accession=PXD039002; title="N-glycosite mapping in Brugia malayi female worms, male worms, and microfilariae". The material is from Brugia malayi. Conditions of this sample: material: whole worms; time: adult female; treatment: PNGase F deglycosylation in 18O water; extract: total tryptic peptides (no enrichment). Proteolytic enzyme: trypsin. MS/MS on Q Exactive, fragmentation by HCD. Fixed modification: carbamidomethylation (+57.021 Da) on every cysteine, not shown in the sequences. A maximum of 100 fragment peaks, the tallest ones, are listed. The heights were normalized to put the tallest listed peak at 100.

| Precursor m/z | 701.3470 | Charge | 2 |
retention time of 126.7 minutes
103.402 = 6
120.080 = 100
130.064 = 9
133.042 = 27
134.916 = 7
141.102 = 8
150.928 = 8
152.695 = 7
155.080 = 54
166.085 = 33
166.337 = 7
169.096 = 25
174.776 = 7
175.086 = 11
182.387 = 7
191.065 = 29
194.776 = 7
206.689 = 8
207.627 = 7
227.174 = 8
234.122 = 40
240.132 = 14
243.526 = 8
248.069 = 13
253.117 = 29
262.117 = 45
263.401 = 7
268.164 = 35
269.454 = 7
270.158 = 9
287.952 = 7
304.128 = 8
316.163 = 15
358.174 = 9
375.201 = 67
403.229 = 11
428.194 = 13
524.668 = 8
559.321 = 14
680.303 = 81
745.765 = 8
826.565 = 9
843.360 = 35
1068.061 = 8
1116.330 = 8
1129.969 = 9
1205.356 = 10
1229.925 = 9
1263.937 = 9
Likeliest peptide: NFLLAYPGLCSF [0.99]
Intensity explained: 65%
Cleavages seen: 6 of 11
Interpreted peaks: 120.08 -> immonium F | 133.04 -> immonium C(cam) | 155.08 -> PG internal | 166.09 -> y(1) | 227.17 -> LL internal | 234.12 -> a(2) | 248.07 -> CS internal | 253.12 -> y(2) | 262.12 -> b(2) | 268.16 -> PGL internal | 358.17 -> b(3)-NH3 | 375.20 -> b(3) | 428.19 -> PGLC internal | 559.32 -> b(5) | 680.30 -> y(6) | 843.36 -> y(7)